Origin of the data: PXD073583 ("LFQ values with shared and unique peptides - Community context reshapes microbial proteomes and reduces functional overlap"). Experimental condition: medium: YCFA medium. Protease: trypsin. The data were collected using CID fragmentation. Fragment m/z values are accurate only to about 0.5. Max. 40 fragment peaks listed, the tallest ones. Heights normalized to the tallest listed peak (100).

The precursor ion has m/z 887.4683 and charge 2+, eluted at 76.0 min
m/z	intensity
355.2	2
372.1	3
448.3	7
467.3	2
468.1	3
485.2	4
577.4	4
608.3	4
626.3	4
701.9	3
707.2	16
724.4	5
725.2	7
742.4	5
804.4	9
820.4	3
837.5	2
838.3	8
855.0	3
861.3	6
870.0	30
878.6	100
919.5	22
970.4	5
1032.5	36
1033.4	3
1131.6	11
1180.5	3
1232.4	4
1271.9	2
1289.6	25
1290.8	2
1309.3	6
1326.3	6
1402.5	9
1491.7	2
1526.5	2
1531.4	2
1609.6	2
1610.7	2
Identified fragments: [(355.2, "b3-17"), (372.1, "b3"), (448.3, "y4"), (467.3, "b4-18"), (468.1, "b4-17"), (485.2, "b4"), (577.4, "y5"), (626.3, "b6-17"), (701.9, "y13(2+)"), (724.4, "b7-18"), (725.2, "b7-17"), (742.4, "b7"), (804.4, "y7"), (837.5, "b8-18"), (838.3, "b8-17"), (878.6, "prec-18(2+)"), (919.5, "y8"), (970.4, "b9"), (1032.5, "y9"), (1033.4, "y9 M+1"), (1131.6, "y10"), (1180.5, "b11-17"), (1289.6, "y12"), (1402.5, "y13"), (1609.6, "b15-18")]
Best match: QNEIGTVIDNLESLTK (prob. 99%)
Modified residues: none | Chemical formula: C75H128N20O29 | Precursor error: +3.6 ppm | Explained intensity: 76% | Bond coverage: 8 of 15 | Protein's organism: Butyrivibrio fibrisolvens